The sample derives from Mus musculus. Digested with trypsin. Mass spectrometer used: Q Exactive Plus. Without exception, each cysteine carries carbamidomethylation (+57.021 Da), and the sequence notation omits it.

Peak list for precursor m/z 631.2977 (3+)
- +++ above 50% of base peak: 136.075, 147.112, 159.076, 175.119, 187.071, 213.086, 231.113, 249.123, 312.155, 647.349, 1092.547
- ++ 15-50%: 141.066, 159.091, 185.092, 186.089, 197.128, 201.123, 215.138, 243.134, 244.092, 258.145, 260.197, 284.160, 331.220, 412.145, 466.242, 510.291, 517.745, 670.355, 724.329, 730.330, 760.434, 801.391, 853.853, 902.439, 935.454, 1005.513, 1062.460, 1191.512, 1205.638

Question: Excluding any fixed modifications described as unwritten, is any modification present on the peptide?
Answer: No modifications to list.

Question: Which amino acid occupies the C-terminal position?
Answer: Lysine, written K.

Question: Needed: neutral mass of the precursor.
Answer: 1890.871 Da, calculated as (m/z − 1.00728) × 3.

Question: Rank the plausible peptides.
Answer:
1. AGEGNEEISNMIHSYIK, 99%

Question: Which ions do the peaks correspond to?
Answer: Y immonium = 136.075, y1 = 147.112, GEG internal = 244.092, y2 = 260.197, b5-NH3 = 412.145, y4 = 510.291, y5 = 647.349, y6 = 760.434, y8 = 1005.513, y9 = 1092.547, y10 = 1205.638

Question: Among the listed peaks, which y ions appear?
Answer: y1, y2, y4, y5, y6, y8, y9 and y10.

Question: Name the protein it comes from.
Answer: Kinesin-like protein KIF21A (Kif21a, Q9QXL2), residues 468 to 484.

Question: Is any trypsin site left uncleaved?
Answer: Missed cleavages: none.

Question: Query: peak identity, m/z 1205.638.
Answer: m/z 1205.638 is y10: the last 10 residues (ISNMIHSYIK), charge 1+.